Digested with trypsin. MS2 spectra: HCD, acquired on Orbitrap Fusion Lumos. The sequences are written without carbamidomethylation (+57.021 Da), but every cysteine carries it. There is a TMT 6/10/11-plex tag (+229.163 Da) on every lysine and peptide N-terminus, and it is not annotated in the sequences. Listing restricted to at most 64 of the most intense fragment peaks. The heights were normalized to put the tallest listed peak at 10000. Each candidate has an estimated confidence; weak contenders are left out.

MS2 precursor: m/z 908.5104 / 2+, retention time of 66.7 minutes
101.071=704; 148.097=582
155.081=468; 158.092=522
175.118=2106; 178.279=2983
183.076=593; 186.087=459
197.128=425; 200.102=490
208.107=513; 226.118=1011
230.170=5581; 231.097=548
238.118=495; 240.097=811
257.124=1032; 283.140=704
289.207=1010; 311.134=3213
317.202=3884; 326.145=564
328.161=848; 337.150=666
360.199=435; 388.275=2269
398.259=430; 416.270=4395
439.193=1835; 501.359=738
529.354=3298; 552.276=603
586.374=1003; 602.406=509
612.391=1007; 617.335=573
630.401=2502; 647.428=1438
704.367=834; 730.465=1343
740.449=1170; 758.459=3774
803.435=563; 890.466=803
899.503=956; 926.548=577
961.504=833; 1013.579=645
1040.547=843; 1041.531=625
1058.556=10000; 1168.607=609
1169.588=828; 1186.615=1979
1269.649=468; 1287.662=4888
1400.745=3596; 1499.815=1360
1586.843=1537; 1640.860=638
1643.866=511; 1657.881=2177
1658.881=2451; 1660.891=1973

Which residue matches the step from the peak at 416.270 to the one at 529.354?
The two peaks differ by 113.084; this matches leucine or isoleucine (L/I), residue mass 113.084.

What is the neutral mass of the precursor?
Take the m/z, subtract 1.00728, multiply what remains by 2, and you get 1815.006 Da.

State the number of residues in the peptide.
The peptide is 16 residues long.

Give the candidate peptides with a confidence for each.
SVLTQPASVSGSLGQR
ID confidence: 99%

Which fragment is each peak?
101.071  Q immonium
158.092  y1-NH3
175.118  y1
186.087  internal GQ
226.118  internal QP
230.170  whole tag
289.207  a1
317.202  b1
360.199  y3
388.275  a2
398.259  b2-H2O
416.270  b2
501.359  a3
529.354  b3
602.406  a4
612.391  b4-H2O
617.335  y6
630.401  b4
704.367  y7
730.465  a5
740.449  b5-H2O
758.459  b5
803.435  y8
890.466  y9
899.503  parent-H2O++
926.548  b7
961.504  y10
1013.579  b8
1040.547  y11-H2O
1041.531  y11-NH3
1058.556  y11
1168.607  y12-H2O
1169.588  y12-NH3
1186.615  y12
1269.649  y13-H2O
1287.662  y13
1400.745  y14
1499.815  y15

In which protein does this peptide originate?
Ig-like domain-containing protein (A0A8C0P2F2, Canis lupus), residues 109 to 124; number of other genes with the same peptide: 83.